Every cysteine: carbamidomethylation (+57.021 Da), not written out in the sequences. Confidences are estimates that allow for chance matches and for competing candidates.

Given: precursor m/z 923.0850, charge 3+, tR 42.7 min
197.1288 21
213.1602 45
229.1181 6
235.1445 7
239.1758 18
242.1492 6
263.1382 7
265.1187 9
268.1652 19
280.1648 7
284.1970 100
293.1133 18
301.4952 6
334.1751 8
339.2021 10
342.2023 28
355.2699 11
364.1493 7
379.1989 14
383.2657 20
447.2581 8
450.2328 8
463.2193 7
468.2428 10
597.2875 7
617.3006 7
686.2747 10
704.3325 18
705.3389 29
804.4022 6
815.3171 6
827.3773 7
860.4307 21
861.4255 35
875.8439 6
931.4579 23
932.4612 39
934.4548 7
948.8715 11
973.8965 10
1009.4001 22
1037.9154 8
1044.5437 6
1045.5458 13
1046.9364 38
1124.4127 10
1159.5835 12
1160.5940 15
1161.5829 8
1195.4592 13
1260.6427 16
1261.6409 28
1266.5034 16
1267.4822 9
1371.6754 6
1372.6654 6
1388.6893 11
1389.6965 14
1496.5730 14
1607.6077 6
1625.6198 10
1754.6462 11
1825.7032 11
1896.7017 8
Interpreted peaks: 242.1492 internal VAA, 268.1652 internal PVA, 284.1970 b3, 339.2021 internal PVAA, 355.2699 a4, 383.2657 b4, 468.2428 internal PVAAE, 597.2875 internal PVAAEE, 686.2747 y6, 815.3171 y7, 948.8715 y18++, 1009.4001 y9, 1037.9154 y20-H2O++, 1046.9364 y20++, 1124.4127 y10, 1195.4592 y11, 1266.5034 y12, 1496.5730 y14, 1607.6077 y15-H2O, 1625.6198 y15, 1754.6462 y16, 1825.7032 y17
Peptide: AVLVYEPVAAEETEAADGHEHEGTDQ
ID confidence: 0.99
Molecular formula: C117H175N31O47
Bond coverage: 14 of 25
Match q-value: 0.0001
Protein's organism: Streptomyces peucetius
Measured neutral mass: 2766.233 Da
Residues the ladder does not order: A1-L3, Y5-E6, P7-V8, T13-E14, G18-H19, H21-Q26
Further peaks fit a co-eluting peptide: IVELQTNLAGVSAQNER [z=2] - 213.1602 b2, 342.2023 b3, 617.3006 y5, 704.3325 y6, 931.4579 y9, 1044.5437 y10

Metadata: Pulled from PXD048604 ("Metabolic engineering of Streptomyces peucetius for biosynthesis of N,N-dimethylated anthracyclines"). This one is from Streptomyces peucetius subsp. caesius. The peptides come from proteins digested with trypsin. Setup: Q Exactive HF, HCD.